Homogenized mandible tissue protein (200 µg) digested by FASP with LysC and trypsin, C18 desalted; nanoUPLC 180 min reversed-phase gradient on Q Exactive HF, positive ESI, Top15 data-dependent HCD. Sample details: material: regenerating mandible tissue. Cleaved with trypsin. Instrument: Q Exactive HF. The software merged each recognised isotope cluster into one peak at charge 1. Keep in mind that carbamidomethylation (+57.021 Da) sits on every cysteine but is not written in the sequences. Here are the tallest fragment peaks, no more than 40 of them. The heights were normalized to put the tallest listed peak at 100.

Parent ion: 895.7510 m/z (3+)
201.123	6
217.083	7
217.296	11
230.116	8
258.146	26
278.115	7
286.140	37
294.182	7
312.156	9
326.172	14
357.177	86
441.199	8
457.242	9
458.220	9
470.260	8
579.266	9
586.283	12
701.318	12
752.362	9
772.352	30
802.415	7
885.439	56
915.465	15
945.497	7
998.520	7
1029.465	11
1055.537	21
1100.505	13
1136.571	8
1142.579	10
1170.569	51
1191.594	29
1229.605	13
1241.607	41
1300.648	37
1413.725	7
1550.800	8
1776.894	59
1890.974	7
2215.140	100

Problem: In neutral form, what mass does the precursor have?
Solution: 2684.231 Da, found by subtracting 1.00728 from the m/z and multiplying the difference by 3.

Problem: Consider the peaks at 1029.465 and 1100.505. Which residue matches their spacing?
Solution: That is a gap of 71.040, so it matches alanine (A) (residue mass 71.037).

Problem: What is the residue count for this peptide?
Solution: Its length is 24 residues.

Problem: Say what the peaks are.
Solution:
int. AN(deam)GI 357.18
y7 885.44
y10 1170.57
y11 1241.61
int. N(deam)GI 286.14
y6 772.35
y9 1055.54
b3-NH3 326.17
b9 1100.51
y5 701.32
y4 586.28
b8 1029.47
y3 457.24
b4 458.22
b6 752.36
b4-NH3 441.20
b2 230.12
y8 998.52
y2 294.18

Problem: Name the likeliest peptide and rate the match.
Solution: {"QTLDFFYNAGASEAN(deam)GIIADEYFK": 0.99}

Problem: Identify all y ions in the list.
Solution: y2, y3, y4, y5, y6, y7, y8, y9, y10 and y11.

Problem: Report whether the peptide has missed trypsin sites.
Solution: None present.

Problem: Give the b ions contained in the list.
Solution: b2, b4, b6, b8 and b9.

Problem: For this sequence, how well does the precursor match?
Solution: The theoretical m/z is 895.7500, which gives an error of +1.1 ppm.